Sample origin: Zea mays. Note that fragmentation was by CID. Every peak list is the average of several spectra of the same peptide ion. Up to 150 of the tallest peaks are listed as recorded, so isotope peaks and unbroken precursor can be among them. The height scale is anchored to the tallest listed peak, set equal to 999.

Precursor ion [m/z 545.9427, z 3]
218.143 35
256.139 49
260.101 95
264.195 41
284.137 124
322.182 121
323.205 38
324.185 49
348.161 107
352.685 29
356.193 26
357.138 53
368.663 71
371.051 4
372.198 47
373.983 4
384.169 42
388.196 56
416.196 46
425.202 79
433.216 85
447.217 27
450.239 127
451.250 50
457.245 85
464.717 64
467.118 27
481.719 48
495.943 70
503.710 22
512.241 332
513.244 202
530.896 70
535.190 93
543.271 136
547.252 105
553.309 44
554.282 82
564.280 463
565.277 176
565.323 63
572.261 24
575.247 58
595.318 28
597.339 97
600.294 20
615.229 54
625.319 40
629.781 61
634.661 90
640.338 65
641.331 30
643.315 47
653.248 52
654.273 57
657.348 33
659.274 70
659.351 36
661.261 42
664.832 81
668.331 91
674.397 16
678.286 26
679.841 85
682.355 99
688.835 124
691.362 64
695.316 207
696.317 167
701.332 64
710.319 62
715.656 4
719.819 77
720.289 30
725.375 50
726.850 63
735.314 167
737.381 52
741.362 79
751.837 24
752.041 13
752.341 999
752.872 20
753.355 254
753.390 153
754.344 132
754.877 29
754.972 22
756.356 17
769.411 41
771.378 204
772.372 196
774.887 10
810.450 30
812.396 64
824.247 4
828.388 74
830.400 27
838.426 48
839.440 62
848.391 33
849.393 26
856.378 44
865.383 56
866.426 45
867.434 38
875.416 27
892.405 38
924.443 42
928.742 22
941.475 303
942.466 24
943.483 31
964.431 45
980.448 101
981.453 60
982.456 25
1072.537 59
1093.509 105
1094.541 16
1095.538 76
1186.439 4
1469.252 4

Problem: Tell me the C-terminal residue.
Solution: Arginine [R].

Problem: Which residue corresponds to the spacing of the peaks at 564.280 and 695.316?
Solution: Spacing 131.036 -> methionine (M), residue mass 131.040.

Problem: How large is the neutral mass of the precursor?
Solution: First m/z − 1.00728, then × 3: 1634.806 Da.

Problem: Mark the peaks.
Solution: 322.182 = y2 | 450.239 = y3 | 564.280 = y4 | 695.316 = y5 | 348.161 = y5++ | 752.341 = y6 | 433.216 = y7++ | 980.448 = y8 | 1093.509 = y9 | 688.835 = y11++ | 752.872 = y12++ | 543.271 = b4 | 771.378 = b6 | 941.475 = b8 | 1072.537 = b9 | 678.286 = y5-NH3 | 735.314 = y6-NH3 | 848.391 = y7-NH3 | 481.719 = y8-H2O++ | 679.841 = y11-H2O++ | 753.355 = b6-H2O | 754.344 = b6-NH3 | 924.443 = b8-NH3 | 256.139 = internal-PW-CO | 284.137 = internal-PW | 416.196 = internal-IGMN | 512.241 = internal-PWLD | 625.319 = internal-PWLDI | 682.355 = internal-PWLDIG | 451.250 = y3 13C | 513.244 = internal-PWLD 13C | 565.277 = y4 13C | 696.317 = y5 13C | 772.372 = b6 13C | 849.393 = y7-NH3 13C | 942.466 = b8 13C | 981.453 = y8 13C | 982.456 = y8 13C2

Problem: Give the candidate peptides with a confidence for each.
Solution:
* MKPWLDIGMNQFR	99%

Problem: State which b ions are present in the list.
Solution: b4, b6, b8 and b9.

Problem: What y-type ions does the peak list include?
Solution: y2, y3, y4, y5, y6, y7, y8, y9, y11 and y12.

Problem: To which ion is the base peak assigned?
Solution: Peak m/z 752.341 -> y6: the last 6 residues (GMNQFR), charge 1+.